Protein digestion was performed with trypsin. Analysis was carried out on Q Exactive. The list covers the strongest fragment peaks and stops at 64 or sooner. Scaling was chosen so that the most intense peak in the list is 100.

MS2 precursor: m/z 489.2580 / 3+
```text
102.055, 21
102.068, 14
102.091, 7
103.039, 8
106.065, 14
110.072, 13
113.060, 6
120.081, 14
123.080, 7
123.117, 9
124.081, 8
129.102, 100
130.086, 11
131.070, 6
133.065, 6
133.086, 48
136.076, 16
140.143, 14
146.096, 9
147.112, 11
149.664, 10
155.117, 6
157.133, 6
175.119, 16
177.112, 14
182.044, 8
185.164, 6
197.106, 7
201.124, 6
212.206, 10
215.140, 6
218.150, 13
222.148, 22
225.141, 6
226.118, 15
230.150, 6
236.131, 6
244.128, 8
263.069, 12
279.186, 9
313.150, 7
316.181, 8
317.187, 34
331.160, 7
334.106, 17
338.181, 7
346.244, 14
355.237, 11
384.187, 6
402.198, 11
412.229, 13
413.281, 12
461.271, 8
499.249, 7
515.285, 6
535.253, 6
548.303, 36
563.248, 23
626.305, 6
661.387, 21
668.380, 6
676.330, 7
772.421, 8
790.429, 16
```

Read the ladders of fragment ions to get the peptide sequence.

Since the precursor at m/z 489.2580 has charge 3+, its neutral mass is 1464.752 Da.

y series, read from the C-terminus, starting from water plus a proton (19.018):
y1 147.112: +128.094 = K
y2 218.150: +71.038 = A
y3 346.244: +128.094 = K
y4 461.271: +115.027 = D
y5 548.303: +87.032 = S
y6 661.387: +113.084 = L/I
y7 790.429: +129.042 = E
What remains between the final y ion and the whole peptide (MH+)? 675.33 = an unassigned stretch

In the b series, reading runs from the N-terminus and begins at a proton (1.007):
b2 230.150: +229.143 = perhaps K + T (order unknown)
b 563.248: +333.098 = perhaps M(+15.99) + W (order unknown)
b 676.330: +113.082 = L/I

These singly charged ions give only part of the sequence: [229.143 Da][333.098 Da]LELSDKAK. L stands for leucine or isoleucine, which have the same mass.

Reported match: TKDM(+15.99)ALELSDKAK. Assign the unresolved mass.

- TK: calculated 229.143, observed 229.143
- DM(+15.99)A: calculated 333.099, observed 333.098
The peptide's calculated mass is 1464.749 Da.

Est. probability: 99%
Explained peaks: 129.102 is y1-18; 548.303 is y5; 563.248 is b5; 661.387 is y6; 102.055 is imm E; 334.106 is internal DM(+15.99)A; 790.429 is y7; 346.244 is y3; 218.150 is y2; 402.198 is internal SDKA; 147.112 is y1; 130.086 is y1-17; 461.271 is y4; 772.421 is y7-18; 676.330 is b6; 313.150 is internal SDK-18; 499.249 is b5-64; 331.160 is internal SDK; 201.124 is y2-17; 535.253 is a5; 230.150 is b2